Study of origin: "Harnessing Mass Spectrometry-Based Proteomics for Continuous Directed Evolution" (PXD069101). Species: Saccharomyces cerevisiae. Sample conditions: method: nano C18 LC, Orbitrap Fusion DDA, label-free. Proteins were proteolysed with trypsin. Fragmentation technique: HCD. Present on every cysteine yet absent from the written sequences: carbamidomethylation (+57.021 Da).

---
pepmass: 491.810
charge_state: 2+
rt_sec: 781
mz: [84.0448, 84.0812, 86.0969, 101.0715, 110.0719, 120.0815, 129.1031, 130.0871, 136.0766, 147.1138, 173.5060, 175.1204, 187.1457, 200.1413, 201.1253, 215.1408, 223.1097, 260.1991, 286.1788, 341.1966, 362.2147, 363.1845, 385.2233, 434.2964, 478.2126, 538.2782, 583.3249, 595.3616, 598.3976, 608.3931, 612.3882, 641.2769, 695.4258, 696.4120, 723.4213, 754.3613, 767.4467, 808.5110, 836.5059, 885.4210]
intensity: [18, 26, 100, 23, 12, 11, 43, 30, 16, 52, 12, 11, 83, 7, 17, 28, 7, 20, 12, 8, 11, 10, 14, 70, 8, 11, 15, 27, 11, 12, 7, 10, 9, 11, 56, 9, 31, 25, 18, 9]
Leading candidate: DLRPLQIK
Reliability: firm, 98%
PTMs: none | Intensity explained: 63% | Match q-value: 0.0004 | Species: Saccharomyces cerevisiae | Observed mass: 981.605 Da | Order taken from the database: L2-R3, P4-L5
Peak identities: 147.11: y1, 260.20: y2, 598.40: y5, 434.30: y7 2+, 385.22: b3, 595.36: b5, 723.42: b6, 362.21: b6 2+, 836.51: b7, 129.10: y1-H2O, 130.09: y1-NH3, 201.13: a2, 695.43: a6, 808.51: a7, 84.04: immonium Q-NH3, 84.08: immonium K-NH3, 86.10: immonium L/I, 101.07: immonium Q